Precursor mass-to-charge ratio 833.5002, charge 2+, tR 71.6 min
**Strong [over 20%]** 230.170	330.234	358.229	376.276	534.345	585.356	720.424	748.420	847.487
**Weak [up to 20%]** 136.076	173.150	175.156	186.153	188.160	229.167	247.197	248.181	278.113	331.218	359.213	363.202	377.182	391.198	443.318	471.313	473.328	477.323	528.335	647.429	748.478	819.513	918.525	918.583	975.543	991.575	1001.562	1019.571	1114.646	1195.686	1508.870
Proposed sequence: [TMT6plex]-QLGGYVATIGTK[TMT6plex] - near certain
Molecular formula: C70[13C]8H130N16[15N]2O21
Mass error: -0.5 ppm
Explained intensity: 88%
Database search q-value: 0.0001
Peak assignments: 136.08: imm. Y, 230.17: cleaved tag, 278.11: int(GGY), 330.23: a1+, 358.23: b1+, 376.28: y1+, 377.18: int(GGYV), 391.20: int(LGGY), 443.32: a2+, 471.31: b2+, 477.32: y2+, 528.34: b3+, 534.35: y3+, 585.36: b4+, 647.43: y4+, 720.42: a5+, 748.42: b5+, 748.48: y5+, 819.51: y6+, 847.49: b6+, 918.53: b7+, 918.58: y7+, 991.58: a8+, 1001.56: b8-H2O+, 1019.57: b8+, 1114.65: b9-H2O+, 1195.69: y10+

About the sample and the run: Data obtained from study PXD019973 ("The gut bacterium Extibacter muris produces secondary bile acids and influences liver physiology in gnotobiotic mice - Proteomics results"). Organism(s): Mus musculus. Sample conditions: material: liver. Protease used: trypsin. Acquisition was done on Q Exactive HF.